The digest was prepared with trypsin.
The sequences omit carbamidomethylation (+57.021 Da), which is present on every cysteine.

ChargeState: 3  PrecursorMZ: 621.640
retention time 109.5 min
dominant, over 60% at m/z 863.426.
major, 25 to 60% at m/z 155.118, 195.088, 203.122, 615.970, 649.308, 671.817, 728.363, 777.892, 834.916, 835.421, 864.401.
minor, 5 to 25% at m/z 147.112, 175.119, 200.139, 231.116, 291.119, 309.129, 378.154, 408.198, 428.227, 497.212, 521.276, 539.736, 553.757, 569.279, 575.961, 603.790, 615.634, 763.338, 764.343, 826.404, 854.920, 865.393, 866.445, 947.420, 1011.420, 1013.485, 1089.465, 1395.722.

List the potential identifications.
HGNVIHVGERDCSVQR (confidence 99%)

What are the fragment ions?
175.119 y1+, 195.088 b2+, 291.119 b3-H2O+, 309.129 b3+, 408.198 b4+, 521.276 b5+, 553.757 y9++, 615.634 precursor-H2O+++, 615.970 precursor-NH3+++, 649.308 y5+, 671.817 y11++, 728.363 y12++, 764.343 y6+, 777.892 y13++, 826.404 y14-NH3++, 834.916 y14++, 835.421 y14++ 13C, 854.920 y15-NH3++, 863.426 y15++, 1089.465 y9-NH3+

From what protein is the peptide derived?
Biotin carboxylase (accC, A0AAN1K069, Helicobacter pylori), residues 232 to 247; it is shared, with other genes numbering 35.

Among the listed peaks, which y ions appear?
y1, y5, y6, y9, y11, y12, y13, y14 and y15.

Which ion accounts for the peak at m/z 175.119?
m/z 175.119 is assigned as y1+, that is, the last residue (R), charge 1+.